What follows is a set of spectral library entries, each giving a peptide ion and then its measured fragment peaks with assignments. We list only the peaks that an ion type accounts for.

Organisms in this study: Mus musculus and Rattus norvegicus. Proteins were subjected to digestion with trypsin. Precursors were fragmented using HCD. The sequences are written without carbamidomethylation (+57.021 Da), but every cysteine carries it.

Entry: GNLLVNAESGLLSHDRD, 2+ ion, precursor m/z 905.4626
155.045 652 "b2-17"
172.072 4924 "b2"
227.175 659 "int LL"
257.162 2629 "a3"
285.157 10000 "b3"
290.146 1838 "y2"
370.246 939 "a4"
381.212 779 "b4-17"
398.241 2803 "b4"
405.175 600 "y3"
497.308 833 "b5"
542.232 774 "y4"
629.265 2600 "y5"
742.350 1875 "y6"
912.446 1154 "y8"
913.456 1320 "y8+i"
999.482 2839 "y9"
1110.533 739 "y10-18"
1128.528 1816 "y10"
1199.571 2158 "y11"
1313.617 3594 "y12"
1412.678 1774 "y13"
1413.678 2278 "y13+i"
Conf.: 0.99

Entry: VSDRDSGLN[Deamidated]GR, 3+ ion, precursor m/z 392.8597
112.088 734 "immonium R-17"
143.118 451 "int GL-28"
158.093 797 "y1-17"
159.114 845 "a2"
171.113 345 "int GL"
175.120 3315 "y1"
187.108 378 "b2"
215.114 631 "y2-17"
232.141 8140 "y2"
347.170 1477 "y3"
438.223 2189 "y8^2"
474.195 533 "int SDRD"
487.226 408 "y9-17^2"
495.738 1453 "y9^2"
517.270 759 "y5"
530.245 492 "y10-18^2"
539.252 10000 "y10^2"
604.308 1027 "y6"
717.320 863 "b7"
719.337 701 "y7"
Conf.: 0.99

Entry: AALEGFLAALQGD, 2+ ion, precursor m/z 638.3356
101.072 4768 "immonium Q"
115.087 1648 "a2"
120.081 3340 "immonium F"
134.045 10000 "y1"
143.082 2385 "b2"
157.134 3618 "int AL-28"
158.093 643 "int QG-28"
173.057 1625 "y2-18"
185.129 4258 "int AL"
186.088 1016 "int QG"
191.067 9111 "y2"
215.140 1255 "int LE-28"
225.123 883 "int LE-18"
242.151 6221 "int LQ"
243.135 1571 "int LE"
256.166 5518 "b3"
261.161 620 "int FL"
300.156 1174 "int LEG"
301.116 7729 "y3-18"
302.097 2849 "y3-17"
313.188 1660 "int ALQ"
318.182 1153 "int GFL"
319.126 4275 "y3"
334.139 914 "int EGF"
385.210 706 "b4"
389.219 1680 "int GFLA"
415.180 1449 "y4-17"
432.207 1010 "y4"
442.235 548 "b5"
447.226 992 "int LEGF"
561.305 1415 "a6"
571.290 1611 "b6-18"
589.298 3867 "b6"
674.386 1097 "a7"
684.377 1272 "b7-18"
702.389 3337 "b7"
745.428 977 "a8"
755.407 757 "b8-18"
773.418 3350 "b8"
816.461 556 "a9"
826.446 617 "b9-18"
844.454 2510 "b9"
Conf.: 0.99

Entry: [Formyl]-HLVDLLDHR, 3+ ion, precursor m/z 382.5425
110.072 3418 "immonium H"
138.067 460 "a1"
156.594 761 "y2^2"
157.109 212 "y1-18"
158.093 269 "y1-17"
166.062 4336 "b1"
175.120 2732 "y1"
199.181 233 "int LL-28"
201.124 448 "int DL-28"
214.107 236 "y3^2"
215.104 132 "int VD"
225.098 109 "int DH-28"
227.178 111 "int LL"
229.119 131 "int DL"
251.151 1465 "a2"
253.095 345 "int DH"
261.136 389 "b2-18"
270.649 441 "y4^2"
279.146 3191 "b2"
294.169 749 "y2-18"
295.150 522 "y2-17"
312.179 10000 "y2"
327.190 155 "y5^2"
328.188 280 "int LVD"
350.220 396 "a3"
378.215 723 "b3"
384.705 110 "y6^2"
409.195 396 "y3-18"
427.207 2639 "y3"
465.249 895 "a4"
475.232 1479 "b4-18"
493.243 6089 "b4"
522.280 242 "y4-18"
540.292 1074 "y4"
578.333 520 "a5"
588.317 331 "b5-18"
606.327 359 "b5"
653.375 383 "y5"
768.402 629 "y6"
Conf.: 0.90